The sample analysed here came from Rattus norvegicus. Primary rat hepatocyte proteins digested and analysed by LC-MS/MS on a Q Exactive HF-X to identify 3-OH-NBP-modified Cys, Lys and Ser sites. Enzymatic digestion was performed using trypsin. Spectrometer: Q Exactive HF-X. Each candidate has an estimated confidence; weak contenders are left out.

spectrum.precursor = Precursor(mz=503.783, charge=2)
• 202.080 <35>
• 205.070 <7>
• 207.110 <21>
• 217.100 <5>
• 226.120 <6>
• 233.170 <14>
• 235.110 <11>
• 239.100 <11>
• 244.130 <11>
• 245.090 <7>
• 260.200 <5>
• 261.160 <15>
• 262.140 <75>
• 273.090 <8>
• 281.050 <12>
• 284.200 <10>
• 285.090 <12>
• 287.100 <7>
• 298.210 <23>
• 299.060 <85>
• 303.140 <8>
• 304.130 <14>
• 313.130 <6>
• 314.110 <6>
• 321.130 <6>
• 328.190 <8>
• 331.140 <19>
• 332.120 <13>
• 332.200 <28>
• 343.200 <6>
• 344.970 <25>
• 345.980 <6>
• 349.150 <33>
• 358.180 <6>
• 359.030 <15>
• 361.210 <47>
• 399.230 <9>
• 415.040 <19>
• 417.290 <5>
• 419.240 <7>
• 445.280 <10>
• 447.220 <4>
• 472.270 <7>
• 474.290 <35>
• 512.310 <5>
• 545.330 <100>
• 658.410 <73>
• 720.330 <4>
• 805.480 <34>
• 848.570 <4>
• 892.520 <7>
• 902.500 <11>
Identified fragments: 262.14 -> y2, 361.21 -> y3, 474.29 -> y4, 545.33 -> y5, 658.41 -> y6, 805.48 -> y7, 892.52 -> y8, 202.08 -> b2, 349.15 -> b3, 244.13 -> y2-H2O, 343.20 -> y3-H2O, 331.14 -> b3-H2O, 332.12 -> b3-NH3, 261.16 -> internal FI, 298.21 -> internal IAL, 445.28 -> internal FIAL
First choice: NSFIALVDK (prob. 99%)
Explained intensity: 56%
Bonds covered: 7 of 8
Neutral mass: 1005.551 Da
Termini: one end was not made by the enzyme